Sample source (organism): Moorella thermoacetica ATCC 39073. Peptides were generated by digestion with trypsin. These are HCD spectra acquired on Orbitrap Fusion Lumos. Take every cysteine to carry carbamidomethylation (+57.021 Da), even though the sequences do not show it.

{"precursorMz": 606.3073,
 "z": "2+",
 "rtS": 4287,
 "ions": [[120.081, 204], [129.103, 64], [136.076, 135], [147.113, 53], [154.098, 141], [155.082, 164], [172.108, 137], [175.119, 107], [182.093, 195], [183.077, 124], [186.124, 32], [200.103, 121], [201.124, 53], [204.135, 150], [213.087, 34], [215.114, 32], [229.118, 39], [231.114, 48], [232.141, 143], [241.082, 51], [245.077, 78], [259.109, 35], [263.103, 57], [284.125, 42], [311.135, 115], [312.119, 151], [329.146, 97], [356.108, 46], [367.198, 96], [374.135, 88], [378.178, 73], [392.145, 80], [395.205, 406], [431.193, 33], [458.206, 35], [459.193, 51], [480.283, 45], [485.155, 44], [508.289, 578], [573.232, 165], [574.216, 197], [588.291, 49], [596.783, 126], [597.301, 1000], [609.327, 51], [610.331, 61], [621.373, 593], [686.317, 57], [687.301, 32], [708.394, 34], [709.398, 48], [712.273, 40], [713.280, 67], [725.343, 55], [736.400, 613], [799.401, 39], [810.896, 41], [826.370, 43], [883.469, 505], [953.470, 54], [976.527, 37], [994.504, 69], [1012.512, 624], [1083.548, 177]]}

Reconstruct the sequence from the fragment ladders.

In neutral form, the 2+ precursor at m/z 606.3073 has a mass of 1210.600 Da.

y ions read from the C-terminal end; the starting point is water plus a proton (19.018):
y1 175.119: +156.101 = R
y2 232.141: +57.022 = G
y3 395.205: +163.064 = Y
y4 508.289: +113.084 = L/I
y5 621.373: +113.084 = L/I
y6 736.400: +115.027 = D
y7 883.469: +147.069 = F
y8 1012.512: +129.043 = E
y9 1083.548: +71.036 = A
From the last y ion to the whole peptide (MH+): 128.06 = Q

b series read N-terminus first; origin at a proton (1.007):
b2 200.103: +199.096 = a mass that would fit A + Q
b3 329.146: +129.043 = E

Spectrum assigned to QAEFDIIYGR (calc. 1210.598 Da). Note that the steps do not separate L from I.

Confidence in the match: high, 99%
Assignments: 597.301 parent-H2O^2; 1012.512 y8; 736.400 y6; 621.373 y5; 508.289 y4; 883.469 y7; 395.205 y3; 120.081 immonium F; 574.216 b5-NH3; 182.093 b2-H2O; 1083.548 y9; 573.232 b5-H2O; 312.119 b3-NH3; 232.141 y2; 172.108 a2; 136.076 immonium Y; 183.077 b2-NH3; 200.103 b2; 311.135 b3-H2O; 175.119 y1; 329.146 b3; 374.135 EFD-H2O internal; 392.145 EFD internal; 378.178 y3-NH3; 994.504 y8-H2O; 686.317 b6-H2O; 263.103 FD internal; 201.124 DI-CO internal; 459.193 b4-NH3; 799.401 b7-H2O; 229.118 DI internal; 458.206 b4-H2O; 687.301 b6-NH3; 215.114 y2-NH3